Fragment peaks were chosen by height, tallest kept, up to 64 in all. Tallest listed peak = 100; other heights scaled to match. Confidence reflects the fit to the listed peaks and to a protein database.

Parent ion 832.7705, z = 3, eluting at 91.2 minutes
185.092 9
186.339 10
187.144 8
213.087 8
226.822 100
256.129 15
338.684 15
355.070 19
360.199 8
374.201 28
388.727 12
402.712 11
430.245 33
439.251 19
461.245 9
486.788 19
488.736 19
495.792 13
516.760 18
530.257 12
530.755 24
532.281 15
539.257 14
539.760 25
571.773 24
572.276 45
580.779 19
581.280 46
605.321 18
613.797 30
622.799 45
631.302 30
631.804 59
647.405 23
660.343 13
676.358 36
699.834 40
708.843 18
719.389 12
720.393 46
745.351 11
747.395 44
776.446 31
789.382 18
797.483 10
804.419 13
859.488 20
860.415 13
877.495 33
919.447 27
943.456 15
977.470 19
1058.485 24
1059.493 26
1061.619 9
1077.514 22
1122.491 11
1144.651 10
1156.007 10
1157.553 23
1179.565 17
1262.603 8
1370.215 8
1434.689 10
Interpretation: (tmtpro)-QTIETIATLVDM(ox)AEQATGQR (0.99)
Elemental formula: C98[13C]7H179N27[15N]2O38S
Precursor mass error: +1.4 ppm
Matched intensity: 22%
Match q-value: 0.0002
Measured neutral mass: 2495.290 Da
Order not fixed by the main ion series: Q1-I3, I6-A7, T8-V10, D11-M12, G18-R20
Identified fragments:
- y3, 360.20
- y4, 461.25
- y5, 532.28
- b3, 647.41
- y6, 660.34
- y14-NH3++, 745.35
- b4, 776.45
- y7, 789.38
- b5-H2O, 859.49
- y8, 860.42
- b5, 877.50
- y9-CH4SO, 943.46
- y10-CH4SO, 1058.49
- y10-CH4SO M+1, 1059.49
- b7, 1061.62
- y10, 1122.49
- b8-H2O, 1144.65
- y11-CH4SO, 1157.55

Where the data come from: Protease used: trypsin. Instrument used: Orbitrap Fusion Lumos.